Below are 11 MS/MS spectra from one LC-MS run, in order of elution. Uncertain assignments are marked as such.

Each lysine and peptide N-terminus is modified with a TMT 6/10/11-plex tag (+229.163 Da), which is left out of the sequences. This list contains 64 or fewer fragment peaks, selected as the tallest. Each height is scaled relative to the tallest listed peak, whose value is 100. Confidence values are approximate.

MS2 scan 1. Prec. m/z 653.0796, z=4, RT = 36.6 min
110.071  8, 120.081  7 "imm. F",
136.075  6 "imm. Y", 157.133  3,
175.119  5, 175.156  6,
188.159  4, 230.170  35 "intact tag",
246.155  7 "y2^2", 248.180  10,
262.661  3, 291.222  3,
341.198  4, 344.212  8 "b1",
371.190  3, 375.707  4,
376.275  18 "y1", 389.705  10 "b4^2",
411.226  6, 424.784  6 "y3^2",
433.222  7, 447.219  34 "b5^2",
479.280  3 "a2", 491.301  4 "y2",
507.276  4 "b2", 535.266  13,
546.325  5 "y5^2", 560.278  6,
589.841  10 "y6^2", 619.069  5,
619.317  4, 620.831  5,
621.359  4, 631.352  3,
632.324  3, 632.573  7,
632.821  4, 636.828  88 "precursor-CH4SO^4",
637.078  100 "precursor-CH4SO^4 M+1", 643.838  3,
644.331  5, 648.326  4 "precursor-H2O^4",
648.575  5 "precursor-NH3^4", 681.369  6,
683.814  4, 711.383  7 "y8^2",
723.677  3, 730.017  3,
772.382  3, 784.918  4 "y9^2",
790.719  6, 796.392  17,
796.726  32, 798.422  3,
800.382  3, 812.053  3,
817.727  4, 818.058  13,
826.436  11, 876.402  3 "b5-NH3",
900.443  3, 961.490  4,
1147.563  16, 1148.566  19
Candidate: NYRDDM(ox)FNESNEKDK as its M+1 isotope
Estimated confidence: firm, 99%
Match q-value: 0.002; Order taken from the database: R3-D4, N8-E9, N11-E12

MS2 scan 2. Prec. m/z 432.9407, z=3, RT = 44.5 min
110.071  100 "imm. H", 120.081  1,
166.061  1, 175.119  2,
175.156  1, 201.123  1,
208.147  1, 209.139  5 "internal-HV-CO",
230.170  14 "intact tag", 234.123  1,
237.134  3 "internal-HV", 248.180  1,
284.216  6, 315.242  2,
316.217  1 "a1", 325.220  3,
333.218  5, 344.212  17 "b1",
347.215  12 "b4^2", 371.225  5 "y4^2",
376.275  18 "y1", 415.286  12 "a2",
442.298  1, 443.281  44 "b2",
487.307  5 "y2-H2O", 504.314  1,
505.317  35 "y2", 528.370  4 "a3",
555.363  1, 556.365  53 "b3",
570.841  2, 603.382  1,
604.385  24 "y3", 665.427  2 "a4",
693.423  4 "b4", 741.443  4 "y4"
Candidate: NVLHVEK
Estimated confidence: firm, 99%
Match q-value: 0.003; Specificity: one end was not made by the enzyme; Order taken from the database: none

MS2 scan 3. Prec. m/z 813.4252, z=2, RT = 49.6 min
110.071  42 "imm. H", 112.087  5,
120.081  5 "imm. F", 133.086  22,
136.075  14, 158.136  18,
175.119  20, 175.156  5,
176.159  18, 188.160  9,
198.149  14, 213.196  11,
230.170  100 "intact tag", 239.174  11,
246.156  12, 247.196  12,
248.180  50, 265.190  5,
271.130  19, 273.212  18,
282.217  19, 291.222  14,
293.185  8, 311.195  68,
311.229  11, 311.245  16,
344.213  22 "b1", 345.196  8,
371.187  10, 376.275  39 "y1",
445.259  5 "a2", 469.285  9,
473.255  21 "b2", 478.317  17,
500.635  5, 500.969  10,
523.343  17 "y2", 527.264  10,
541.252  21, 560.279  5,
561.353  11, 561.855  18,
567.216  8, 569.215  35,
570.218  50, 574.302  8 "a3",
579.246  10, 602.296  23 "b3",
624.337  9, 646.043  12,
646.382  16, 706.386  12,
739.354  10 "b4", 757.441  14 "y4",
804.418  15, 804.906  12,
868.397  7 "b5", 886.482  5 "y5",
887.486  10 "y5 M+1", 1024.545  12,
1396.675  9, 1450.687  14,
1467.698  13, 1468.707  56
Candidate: NEEHESFFK as its M+1 isotope
Estimated confidence: firm, 99%
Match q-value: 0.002; Order taken from the database: S6-F7

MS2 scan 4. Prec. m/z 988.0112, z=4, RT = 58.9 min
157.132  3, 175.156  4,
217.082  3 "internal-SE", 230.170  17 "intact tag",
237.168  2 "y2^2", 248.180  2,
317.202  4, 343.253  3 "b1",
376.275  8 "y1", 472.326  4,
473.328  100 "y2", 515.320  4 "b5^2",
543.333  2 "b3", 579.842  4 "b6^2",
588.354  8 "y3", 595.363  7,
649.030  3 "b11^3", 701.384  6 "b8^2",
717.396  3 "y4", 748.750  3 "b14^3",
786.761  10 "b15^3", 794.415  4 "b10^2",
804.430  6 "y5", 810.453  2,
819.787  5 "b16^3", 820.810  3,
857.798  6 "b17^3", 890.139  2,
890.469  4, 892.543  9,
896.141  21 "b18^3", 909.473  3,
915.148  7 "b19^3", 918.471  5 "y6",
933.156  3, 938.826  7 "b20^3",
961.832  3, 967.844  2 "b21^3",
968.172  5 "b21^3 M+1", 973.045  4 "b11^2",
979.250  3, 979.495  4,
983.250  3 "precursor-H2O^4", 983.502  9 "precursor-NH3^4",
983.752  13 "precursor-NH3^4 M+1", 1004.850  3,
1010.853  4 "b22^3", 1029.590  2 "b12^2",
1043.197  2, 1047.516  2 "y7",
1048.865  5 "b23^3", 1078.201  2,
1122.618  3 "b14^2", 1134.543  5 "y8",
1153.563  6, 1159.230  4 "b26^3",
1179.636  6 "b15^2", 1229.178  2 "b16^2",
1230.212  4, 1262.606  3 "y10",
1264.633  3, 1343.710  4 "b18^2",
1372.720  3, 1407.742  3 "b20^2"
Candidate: LAEKEENEGEKLGENVNDGASENSEDPK as its M+1 isotope
Estimated confidence: firm, 98%
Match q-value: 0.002; Order taken from the database: A2-E3, K4-E5, N7-E8, G9-E10, G13-E14

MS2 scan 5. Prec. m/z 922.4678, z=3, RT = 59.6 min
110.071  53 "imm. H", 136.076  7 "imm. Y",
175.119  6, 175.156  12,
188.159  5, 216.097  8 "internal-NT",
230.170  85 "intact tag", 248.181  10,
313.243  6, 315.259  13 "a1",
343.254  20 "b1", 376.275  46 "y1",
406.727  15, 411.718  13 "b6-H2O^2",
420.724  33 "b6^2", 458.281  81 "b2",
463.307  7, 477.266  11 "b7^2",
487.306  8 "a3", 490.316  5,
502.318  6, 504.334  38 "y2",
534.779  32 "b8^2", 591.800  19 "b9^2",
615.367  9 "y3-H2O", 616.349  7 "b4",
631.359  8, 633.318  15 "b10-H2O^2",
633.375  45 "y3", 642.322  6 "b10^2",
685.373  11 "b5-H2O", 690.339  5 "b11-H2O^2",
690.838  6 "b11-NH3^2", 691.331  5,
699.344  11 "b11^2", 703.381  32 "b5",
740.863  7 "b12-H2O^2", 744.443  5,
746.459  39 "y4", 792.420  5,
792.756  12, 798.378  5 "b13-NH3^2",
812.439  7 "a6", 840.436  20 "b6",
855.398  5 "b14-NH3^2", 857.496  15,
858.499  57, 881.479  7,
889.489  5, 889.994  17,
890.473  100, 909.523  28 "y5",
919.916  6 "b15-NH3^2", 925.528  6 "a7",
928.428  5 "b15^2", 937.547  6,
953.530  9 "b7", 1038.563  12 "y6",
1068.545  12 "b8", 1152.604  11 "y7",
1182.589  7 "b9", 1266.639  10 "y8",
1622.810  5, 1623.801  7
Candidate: IN(deam)GTSHLDNTNTNNEYLEQK as its M+1 isotope
Estimated confidence: good, 90%
Order taken from the database: G3-T4

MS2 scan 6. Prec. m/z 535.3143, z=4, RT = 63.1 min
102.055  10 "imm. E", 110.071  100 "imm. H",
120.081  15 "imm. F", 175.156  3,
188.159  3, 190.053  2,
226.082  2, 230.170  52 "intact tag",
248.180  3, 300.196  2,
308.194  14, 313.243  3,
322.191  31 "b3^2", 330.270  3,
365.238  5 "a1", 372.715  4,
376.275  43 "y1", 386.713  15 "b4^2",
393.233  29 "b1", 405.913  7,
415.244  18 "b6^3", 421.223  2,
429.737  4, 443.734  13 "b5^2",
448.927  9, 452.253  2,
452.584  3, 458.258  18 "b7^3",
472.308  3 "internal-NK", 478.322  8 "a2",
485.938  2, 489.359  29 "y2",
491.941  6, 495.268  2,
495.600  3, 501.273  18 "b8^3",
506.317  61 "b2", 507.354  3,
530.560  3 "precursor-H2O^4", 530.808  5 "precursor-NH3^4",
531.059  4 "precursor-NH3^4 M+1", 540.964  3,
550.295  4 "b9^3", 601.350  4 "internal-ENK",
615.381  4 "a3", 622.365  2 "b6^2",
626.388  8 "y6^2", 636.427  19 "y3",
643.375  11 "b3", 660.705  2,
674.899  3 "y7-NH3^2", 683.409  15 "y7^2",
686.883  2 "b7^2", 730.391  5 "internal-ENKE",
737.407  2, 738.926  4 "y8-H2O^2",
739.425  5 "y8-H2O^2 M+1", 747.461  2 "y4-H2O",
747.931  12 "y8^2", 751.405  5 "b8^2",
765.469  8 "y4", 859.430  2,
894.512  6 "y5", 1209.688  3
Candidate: YLHENKEEFLK as its M+1 isotope
Estimated confidence: firm, 99%
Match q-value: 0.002; Order taken from the database: none

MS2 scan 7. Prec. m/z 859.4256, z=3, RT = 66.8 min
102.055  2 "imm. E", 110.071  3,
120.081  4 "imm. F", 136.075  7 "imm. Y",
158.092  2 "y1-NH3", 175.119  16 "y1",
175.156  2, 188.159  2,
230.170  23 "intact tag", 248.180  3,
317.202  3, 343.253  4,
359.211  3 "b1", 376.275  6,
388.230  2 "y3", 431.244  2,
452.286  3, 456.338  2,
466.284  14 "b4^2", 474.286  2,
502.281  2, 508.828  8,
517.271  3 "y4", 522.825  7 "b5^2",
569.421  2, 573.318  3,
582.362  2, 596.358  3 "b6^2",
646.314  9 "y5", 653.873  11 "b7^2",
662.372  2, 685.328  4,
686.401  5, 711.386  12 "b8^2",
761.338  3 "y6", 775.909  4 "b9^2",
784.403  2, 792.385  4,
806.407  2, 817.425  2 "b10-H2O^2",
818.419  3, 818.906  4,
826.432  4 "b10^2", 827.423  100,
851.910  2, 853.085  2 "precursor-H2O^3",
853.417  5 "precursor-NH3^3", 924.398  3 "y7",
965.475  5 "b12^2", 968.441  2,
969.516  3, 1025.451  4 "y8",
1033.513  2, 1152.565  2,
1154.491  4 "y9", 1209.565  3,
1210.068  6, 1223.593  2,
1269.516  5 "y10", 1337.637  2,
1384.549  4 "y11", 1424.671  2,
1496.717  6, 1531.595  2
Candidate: EKTNLFDDETYDEENVR as its M+1 isotope
Estimated confidence: firm, 99%
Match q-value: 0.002; Order taken from the database: K2-N4, N15-V16

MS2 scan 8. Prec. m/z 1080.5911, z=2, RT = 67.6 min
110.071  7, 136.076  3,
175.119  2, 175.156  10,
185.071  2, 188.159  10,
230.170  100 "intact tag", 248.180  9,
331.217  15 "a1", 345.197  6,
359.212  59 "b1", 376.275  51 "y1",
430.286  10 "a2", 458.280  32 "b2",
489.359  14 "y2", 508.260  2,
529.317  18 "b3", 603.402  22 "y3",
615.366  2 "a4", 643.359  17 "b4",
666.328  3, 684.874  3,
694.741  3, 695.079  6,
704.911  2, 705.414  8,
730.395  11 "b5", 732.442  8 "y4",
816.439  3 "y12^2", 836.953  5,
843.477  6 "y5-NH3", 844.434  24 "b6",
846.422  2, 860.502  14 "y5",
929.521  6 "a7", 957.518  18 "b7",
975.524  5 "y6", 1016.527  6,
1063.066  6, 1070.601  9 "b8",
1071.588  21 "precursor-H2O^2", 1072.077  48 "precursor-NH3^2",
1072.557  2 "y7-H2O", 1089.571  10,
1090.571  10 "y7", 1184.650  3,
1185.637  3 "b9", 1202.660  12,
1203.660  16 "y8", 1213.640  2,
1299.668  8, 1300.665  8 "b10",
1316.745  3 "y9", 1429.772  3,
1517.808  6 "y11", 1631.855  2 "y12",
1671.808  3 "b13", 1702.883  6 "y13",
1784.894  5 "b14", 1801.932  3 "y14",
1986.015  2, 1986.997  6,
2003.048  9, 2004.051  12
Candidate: EVANSNILN(deam)DQENIK
Estimated confidence: tentative, 40%
Alternative assignments: EVANSNILNDQENIK as its M+1 isotope (speculative, 35%)

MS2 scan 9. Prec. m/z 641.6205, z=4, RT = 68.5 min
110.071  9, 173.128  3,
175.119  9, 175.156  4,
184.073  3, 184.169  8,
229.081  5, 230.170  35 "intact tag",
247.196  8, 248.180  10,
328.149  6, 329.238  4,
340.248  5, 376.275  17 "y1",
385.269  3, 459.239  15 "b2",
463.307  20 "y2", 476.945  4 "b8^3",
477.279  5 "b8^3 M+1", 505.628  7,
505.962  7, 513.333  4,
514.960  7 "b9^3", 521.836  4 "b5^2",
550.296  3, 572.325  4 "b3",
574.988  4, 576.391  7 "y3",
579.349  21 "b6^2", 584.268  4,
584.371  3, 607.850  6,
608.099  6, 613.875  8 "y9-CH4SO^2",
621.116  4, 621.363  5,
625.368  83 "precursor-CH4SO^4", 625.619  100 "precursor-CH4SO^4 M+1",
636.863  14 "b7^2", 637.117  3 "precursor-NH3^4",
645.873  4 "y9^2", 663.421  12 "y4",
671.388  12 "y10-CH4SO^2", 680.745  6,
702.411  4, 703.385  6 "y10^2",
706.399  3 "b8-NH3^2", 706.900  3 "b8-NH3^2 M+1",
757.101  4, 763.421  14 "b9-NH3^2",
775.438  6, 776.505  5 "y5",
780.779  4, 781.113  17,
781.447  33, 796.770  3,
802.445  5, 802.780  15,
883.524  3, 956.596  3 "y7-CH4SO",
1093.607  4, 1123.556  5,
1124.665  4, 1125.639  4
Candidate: NDLLKDDRNPM(ox)LSISK as its M+1 isotope
Estimated confidence: firm, 98%
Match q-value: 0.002; Order taken from the database: N1-D2, L4-K5, P10-M11

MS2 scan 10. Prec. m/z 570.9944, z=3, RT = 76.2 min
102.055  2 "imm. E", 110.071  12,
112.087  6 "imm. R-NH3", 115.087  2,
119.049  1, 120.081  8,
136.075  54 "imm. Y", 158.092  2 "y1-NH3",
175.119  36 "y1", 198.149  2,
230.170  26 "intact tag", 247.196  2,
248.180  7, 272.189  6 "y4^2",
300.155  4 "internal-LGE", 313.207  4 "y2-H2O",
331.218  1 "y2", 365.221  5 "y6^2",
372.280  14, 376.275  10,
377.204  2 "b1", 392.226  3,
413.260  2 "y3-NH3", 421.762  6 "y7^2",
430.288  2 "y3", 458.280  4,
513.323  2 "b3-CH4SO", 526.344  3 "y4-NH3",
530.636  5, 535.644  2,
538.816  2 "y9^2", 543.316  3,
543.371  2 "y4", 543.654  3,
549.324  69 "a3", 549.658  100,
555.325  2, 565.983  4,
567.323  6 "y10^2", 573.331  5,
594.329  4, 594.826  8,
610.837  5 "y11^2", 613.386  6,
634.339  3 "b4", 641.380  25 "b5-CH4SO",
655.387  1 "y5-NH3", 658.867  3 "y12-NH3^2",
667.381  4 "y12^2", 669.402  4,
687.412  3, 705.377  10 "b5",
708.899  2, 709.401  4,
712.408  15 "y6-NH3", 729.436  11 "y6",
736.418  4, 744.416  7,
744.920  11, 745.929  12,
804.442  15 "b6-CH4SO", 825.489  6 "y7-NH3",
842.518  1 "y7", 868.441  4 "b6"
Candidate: M(ox)ISGAYLGEIVRR as its M+1 isotope
Estimated confidence: firm, 99%
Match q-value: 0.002; Order taken from the database: G8-E9

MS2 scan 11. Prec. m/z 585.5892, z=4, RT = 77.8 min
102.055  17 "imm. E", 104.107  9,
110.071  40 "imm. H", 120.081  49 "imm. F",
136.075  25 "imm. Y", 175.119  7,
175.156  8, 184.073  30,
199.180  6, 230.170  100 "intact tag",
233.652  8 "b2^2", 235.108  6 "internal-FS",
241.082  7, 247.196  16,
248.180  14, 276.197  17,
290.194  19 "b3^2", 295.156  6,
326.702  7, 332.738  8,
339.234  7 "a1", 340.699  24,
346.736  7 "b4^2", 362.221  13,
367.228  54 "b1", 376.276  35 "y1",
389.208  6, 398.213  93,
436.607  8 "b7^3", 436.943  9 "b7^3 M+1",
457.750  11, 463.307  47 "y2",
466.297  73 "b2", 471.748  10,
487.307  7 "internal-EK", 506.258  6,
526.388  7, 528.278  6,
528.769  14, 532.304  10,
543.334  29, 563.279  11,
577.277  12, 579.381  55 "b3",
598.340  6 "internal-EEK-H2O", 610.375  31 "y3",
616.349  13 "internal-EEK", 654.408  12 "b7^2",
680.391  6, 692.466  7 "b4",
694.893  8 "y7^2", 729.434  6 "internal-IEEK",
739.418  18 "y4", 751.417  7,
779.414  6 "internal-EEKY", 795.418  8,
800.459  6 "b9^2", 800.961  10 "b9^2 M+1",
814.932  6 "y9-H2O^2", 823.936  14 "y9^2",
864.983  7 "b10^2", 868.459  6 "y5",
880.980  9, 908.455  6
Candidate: HVLIEEKYEEFSK as its M+1 isotope
Estimated confidence: firm, 99%
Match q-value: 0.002; Order taken from the database: none

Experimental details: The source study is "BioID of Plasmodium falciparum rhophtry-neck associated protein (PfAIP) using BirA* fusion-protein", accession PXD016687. Source species: Plasmodium falciparum. The study characterises the rhoptry protein ARO and its interacting protein AIP in Plasmodium falciparum and their role in red blood cell invasion. Proximity biotinylation (DiQ-BioID) was used: parasites expressing PfAIP-2xFKBP-GFP and a mCherry-FRB-BirA* ligase were split into rapalog-treated and untreated cultures, biotinylated proteins were enriched and compared by TMT labelling. Recorded for this sample: material: schizont-infected erythrocytes; genotype: PfAIP-2xFKBP-GFP with mCherry-FRB-BirA* ligase; extract: streptavidin enrichment of biotinylated proteins; method: TMT labelling, nanoLC-MS/MS Q Exactive Plus, positive DDA; mixed samples: rapalog-treated and untreated. Digestion of the proteins employed trypsin.